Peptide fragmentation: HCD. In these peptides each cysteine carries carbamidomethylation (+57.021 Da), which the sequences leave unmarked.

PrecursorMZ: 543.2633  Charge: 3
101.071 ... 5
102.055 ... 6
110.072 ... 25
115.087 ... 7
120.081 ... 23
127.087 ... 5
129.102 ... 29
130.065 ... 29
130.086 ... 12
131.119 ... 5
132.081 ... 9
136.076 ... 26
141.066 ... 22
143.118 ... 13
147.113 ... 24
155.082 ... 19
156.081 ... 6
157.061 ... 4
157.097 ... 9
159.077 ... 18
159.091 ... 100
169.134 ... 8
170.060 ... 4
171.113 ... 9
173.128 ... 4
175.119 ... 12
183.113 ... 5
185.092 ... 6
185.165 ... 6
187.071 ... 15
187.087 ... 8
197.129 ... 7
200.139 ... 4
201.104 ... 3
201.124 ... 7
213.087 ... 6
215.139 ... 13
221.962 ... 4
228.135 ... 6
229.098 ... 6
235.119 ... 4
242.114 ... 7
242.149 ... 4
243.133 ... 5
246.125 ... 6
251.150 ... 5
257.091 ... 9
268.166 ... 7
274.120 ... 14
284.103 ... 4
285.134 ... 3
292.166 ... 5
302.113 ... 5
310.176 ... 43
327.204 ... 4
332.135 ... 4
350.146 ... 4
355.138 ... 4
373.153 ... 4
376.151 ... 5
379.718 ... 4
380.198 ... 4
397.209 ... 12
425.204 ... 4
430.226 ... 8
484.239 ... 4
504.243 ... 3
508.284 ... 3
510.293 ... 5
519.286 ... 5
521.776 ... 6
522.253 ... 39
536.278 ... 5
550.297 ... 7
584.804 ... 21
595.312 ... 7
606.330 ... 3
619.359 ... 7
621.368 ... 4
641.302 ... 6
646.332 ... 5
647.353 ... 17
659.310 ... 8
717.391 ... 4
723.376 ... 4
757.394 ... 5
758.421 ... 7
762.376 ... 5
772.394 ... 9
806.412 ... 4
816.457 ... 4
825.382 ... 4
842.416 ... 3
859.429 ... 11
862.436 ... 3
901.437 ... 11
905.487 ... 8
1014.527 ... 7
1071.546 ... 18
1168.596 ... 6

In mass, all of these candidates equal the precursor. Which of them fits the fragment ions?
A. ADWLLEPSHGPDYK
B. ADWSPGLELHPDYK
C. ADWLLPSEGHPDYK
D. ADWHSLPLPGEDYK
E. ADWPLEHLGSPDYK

The answer is ADWSPGLELHPDYK, option B. b and y ions matched: 6 for A, 14 for B, 7 for C, 5 for D and 6 for E.

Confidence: secure
Fragment assignments:
ion	m/z
immonium E	102.06
immonium H	110.07
int(PG-CO)	127.09
y1-H2O	129.10
y1-NH3	130.09
immonium Y	136.08
int(GL-CO)	143.12
y1	147.11
int(PG)	155.08
int(SP-CO)	157.10
a2	159.08
immonium W	159.09
int(GL)	171.11
int(SP)	185.09
b2	187.07
int(PD)	213.09
int(LE-CO)	215.14
int(HP)	235.12
int(SPG)	242.11
int(LE)	243.13
int(WS-CO)	246.13
int(LH)	251.15
int(PGL)	268.17
int(WS)	274.12
y2-H2O	292.17
int(DW)	302.11
y2	310.18
int(HPD)	350.15
b3-H2O	355.14
b3	373.15
int(PDY)	376.15
int(PGLE)	397.21
y3	425.20
y4-H2O	504.24
int(PGLEL)	510.29
y4	522.25
y9++	536.28
y10++	584.80
y5-H2O	641.30
int(PGLELH)	647.35
y5	659.31
y6	772.39
y7	901.44
y8	1014.53
y9	1071.55
y10	1168.60